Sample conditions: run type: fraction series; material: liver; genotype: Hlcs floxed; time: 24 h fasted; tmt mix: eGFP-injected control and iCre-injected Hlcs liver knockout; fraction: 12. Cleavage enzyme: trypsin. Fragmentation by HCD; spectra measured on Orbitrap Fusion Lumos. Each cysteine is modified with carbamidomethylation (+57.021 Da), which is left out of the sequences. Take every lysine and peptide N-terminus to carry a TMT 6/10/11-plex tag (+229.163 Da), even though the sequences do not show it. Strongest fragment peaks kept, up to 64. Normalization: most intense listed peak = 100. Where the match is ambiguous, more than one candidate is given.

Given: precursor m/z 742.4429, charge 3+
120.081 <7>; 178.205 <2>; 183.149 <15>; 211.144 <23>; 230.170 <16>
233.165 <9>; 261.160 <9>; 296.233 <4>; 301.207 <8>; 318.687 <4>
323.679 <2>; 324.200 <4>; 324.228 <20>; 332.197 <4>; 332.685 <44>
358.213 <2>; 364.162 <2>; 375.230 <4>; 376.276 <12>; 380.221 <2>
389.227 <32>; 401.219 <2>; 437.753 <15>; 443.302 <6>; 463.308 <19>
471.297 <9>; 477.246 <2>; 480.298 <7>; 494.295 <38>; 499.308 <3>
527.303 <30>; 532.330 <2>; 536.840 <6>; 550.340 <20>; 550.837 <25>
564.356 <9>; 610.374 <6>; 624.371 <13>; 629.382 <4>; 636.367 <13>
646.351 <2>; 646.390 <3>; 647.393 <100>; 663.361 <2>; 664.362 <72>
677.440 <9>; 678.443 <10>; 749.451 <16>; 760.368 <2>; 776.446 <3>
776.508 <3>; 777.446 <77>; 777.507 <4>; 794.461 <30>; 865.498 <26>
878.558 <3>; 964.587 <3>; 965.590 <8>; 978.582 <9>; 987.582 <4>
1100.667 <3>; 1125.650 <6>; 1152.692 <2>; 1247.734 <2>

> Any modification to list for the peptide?
No modification to report.

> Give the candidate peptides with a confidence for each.
APEHIPLLFIAFPSSK (99%)

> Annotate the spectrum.
y1 376.276, y2 463.308, y3 550.340, y4 647.393, y4 2+ 324.200, y5 794.461, y6 865.498, y7 978.582, y8 1125.650, b1 301.207, b3 527.303, b4 664.362, b4 2+ 332.685, b5 777.446, b5 2+ 389.227, b6 2+ 437.753, b7 987.582, b7 2+ 494.295, b8 1100.667, b8 2+ 550.837, b9 1247.734, b9 2+ 624.371, y3-H2O 532.330, y4-H2O 629.382, y5-H2O 776.446, b4-H2O 646.351, b4-H2O 2+ 323.679, b5-H2O 2+ 380.221, a3 499.308, a4 636.367, a5 749.451, int. IP-CO 183.149, int. IP 211.144, int. LF-CO 233.165, int. LF 261.160, int. IPL 324.228, int. FIA 332.197, int. PEH 364.162, int. PLLF 471.297, int. PEHI 477.246, imm. F 120.081, whole tag 230.170

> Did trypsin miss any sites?
None.

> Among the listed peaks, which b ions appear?
b1, b3, b4, b5, b6, b7, b8 and b9.